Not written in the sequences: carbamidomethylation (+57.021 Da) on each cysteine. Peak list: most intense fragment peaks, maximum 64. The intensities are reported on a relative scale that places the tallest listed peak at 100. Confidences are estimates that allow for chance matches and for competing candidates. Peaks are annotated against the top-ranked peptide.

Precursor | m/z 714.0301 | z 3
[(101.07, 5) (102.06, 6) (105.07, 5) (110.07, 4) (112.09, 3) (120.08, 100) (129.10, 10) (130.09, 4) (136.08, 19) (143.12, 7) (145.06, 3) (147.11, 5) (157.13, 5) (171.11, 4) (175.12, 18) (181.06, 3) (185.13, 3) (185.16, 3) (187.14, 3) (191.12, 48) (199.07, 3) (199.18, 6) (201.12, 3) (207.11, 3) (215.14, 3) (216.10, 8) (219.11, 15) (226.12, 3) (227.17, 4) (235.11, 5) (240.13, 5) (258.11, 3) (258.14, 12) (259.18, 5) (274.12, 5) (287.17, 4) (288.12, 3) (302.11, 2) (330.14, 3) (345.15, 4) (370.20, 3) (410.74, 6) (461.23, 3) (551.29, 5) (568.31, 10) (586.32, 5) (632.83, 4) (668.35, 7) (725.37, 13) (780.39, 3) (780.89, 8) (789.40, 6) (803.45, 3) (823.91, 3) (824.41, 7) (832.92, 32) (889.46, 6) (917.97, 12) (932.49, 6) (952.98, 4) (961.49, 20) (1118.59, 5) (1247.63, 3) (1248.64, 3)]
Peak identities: 101.07: imm. Q | 102.06: imm. E | 112.09: imm. R-NH3 | 120.08: imm. F | 143.12: internal GL-CO | 145.06: internal SG | 171.11: internal GL | 175.12: y1 | 191.12: a2 | 201.12: internal LS | 207.11: internal FS-CO | 216.10: internal SQ | 219.11: b2 | 235.11: internal FS | 240.13: internal SGL-H2O | 258.14: internal SGL | 288.12: internal AES | 330.14: internal SQN | 345.15: b4-H2O | 410.74: y6 2+ | 551.29: y4 | 568.31: y9 2+ | 632.83: y10 2+ | 668.35: y11 2+ | 725.37: y12 2+ | 780.39: y13-H2O 2+ | 780.89: y13-NH3 2+ | 789.40: y13 2+ | 803.45: y6-NH3 | 823.91: y14-H2O 2+ | 824.41: y14-NH3 2+ | 832.92: y14 2+ | 889.46: y15 2+ | 917.97: y16 2+ | 932.49: y7-NH3 | 952.98: y17-NH3 2+ | 961.49: y17 2+ | 1118.59: y9-NH3 | 1247.63: y10-NH3 | 1248.64: y10-NH3 M+1
Candidates, best first: {"AFSGLSQNAESVELRTFQR": 0.99}
Modifications: none; Error: -1.1 ppm; Share of listed intensity explained: 79%; Backbone bonds with an ion: 12 of 18; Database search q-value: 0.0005; Stretches of unproven order: A1-F2, S11-E13, L14-R15, T16-Q18

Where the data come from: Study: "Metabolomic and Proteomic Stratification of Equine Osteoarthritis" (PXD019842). The material is from Equus caballus. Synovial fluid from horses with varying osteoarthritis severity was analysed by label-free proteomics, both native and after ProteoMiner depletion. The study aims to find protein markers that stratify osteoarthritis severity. Recorded for this sample: material: synovial fluid; extract: ProteoMiner depleted. Protease: trypsin. The data come from Q Exactive.